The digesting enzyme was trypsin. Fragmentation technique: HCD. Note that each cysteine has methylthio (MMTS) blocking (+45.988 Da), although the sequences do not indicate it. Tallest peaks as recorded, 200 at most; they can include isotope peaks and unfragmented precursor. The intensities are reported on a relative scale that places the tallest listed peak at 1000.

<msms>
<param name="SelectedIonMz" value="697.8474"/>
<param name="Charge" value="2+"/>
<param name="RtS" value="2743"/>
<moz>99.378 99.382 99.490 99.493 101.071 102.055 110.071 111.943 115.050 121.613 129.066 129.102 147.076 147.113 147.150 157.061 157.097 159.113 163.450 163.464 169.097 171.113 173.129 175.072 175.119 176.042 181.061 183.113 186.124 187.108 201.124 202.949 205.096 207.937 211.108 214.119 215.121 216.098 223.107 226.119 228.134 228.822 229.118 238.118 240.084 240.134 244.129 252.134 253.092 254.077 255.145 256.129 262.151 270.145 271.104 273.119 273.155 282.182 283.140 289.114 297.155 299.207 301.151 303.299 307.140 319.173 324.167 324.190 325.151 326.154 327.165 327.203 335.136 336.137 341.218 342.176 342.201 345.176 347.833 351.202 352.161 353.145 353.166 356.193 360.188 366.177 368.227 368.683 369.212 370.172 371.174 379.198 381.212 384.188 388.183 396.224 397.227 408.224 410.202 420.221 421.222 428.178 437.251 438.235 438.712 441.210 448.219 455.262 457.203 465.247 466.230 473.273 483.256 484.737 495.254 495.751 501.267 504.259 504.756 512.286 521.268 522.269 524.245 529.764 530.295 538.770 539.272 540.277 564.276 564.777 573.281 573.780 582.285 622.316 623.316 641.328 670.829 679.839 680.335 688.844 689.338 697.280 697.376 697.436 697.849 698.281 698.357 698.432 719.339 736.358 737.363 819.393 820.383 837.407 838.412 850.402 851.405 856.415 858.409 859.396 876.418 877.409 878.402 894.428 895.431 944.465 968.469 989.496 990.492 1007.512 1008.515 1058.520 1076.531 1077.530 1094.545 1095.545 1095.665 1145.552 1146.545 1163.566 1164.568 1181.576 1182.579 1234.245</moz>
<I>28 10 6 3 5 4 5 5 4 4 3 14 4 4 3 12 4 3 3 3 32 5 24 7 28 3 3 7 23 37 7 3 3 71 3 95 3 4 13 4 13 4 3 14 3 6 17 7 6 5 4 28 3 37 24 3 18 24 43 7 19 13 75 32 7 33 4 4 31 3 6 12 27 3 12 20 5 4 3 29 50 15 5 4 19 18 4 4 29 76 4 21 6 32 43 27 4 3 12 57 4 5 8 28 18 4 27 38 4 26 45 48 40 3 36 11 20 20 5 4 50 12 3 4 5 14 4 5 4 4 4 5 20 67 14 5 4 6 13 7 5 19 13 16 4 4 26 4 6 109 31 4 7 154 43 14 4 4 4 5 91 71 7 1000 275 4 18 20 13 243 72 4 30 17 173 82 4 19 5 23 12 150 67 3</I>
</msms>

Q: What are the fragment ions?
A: y_1 = 175.119, y_2 = 262.151, y_3 = 319.173, y_4 = 420.221, y_5 = 521.268, y_6 = 622.316, y_7 = 736.358, y_7++ = 368.683, y_8 = 837.407, y_9 = 894.428, y_10 = 1007.512, y_10++ = 504.259, y_11 = 1094.545, y_12 = 1181.576, b_2 = 115.050, b_3 = 214.119, b_4 = 301.151, b_5 = 388.183, b_6 = 501.267, b_12 = 1076.531, y_7-NH3 = 719.339, y_8-H2O = 819.393, y_8-NH3 = 820.383, y_8-H2O++ = 410.202, y_9-H2O = 876.418, y_9-NH3 = 877.409, y_9-H2O++ = 438.712, y_10-H2O = 989.496, y_10-H2O++ = 495.254, y_11-H2O++ = 538.770, y_12-H2O = 1163.566, y_12-H2O++ = 582.285, b_4-H2O = 283.140, b_5-H2O = 370.172, b_6-H2O = 483.256, b_7-H2O = 540.277, b_8-H2O = 641.328, b_10-H2O = 856.415, b_12-H2O = 1058.520, a_3 = 186.124, a_4 = 273.155, a_5 = 360.188, a_6 = 473.273, prec-H2O++ = 688.844, prec++ = 697.849, internal-GV-CO = 129.102, internal-SS-CO = 147.076, internal-SS-H2O = 157.061, internal-GV = 157.097, internal-VS-CO = 159.113, internal-VS-H2O = 169.097, internal-IG = 171.113, internal-SI-CO = 173.129, internal-SS = 175.072, internal-SI-H2O = 183.113, internal-VS = 187.108, internal-SI = 201.124, internal-TN = 216.098, internal-GVS-H2O = 226.119, internal-GVS = 244.129, internal-GTN = 273.119, internal-SSIG = 345.176, b_3 isotope = 215.121, b_5-H2O isotope = 371.174, y_4 isotope = 421.222, y_10-H2O++ isotope = 495.751, y_10++ isotope = 504.756, y_5 isotope = 522.269, y_11-H2O++ isotope = 539.272, y_6 isotope = 623.316, y_7 isotope = 737.363, y_8 isotope = 838.412, y_9 isotope = 895.431, y_10-H2O isotope = 990.492, y_10 isotope = 1008.515, b_12 isotope = 1077.530, y_11 isotope = 1095.545, y_12-H2O isotope = 1164.568, y_12 isotope = 1182.579

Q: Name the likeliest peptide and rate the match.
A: GGVSSIGTNTTTGSR
Certainty: 0.99
Other possibilities: nothing close

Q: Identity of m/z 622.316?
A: m/z 622.316 is y_6: the last 6 residues (TTTGSR), charge 1+.

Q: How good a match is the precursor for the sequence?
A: The expected m/z is 697.8471, making the error +0.4 ppm.